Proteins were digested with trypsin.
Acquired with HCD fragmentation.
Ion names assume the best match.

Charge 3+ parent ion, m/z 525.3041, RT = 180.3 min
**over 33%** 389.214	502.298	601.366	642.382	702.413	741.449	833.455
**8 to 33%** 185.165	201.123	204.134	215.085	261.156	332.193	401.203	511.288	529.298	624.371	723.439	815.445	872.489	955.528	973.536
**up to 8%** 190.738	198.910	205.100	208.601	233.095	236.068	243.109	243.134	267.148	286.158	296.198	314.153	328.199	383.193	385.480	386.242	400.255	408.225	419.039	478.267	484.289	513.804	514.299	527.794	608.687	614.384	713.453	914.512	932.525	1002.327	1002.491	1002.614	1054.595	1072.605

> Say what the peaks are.
mz,ion
204.134,y2
261.156,y3
332.193,y4
389.214,y5
502.298,y6
601.366,y7
702.413,y8
833.455,y9
932.525,y10
400.255,b4
529.298,b5
642.382,b6
741.449,b7
872.489,b8
973.536,b9
1072.605,b10
815.445,y9-H2O
408.225,y9-H2O^2
914.512,y10-H2O
514.299,y11-H2O^2
511.288,b5-H2O
624.371,b6-H2O
723.439,b7-H2O
955.528,b9-H2O
478.267,b9-H2O^2
1054.595,b10-H2O
614.384,a6
713.453,a7
201.123,internal TV
205.100,internal MT-CO
215.085,internal MT-H2O
233.095,internal MT
243.109,internal GAGG
243.134,internal LE
401.203,internal SALE

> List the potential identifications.
1. KSALELVMTVIGAGGK: 99%

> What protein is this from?
DNA gyrase subunit B (gyrB, Q8KAA3), residues 98 to 113.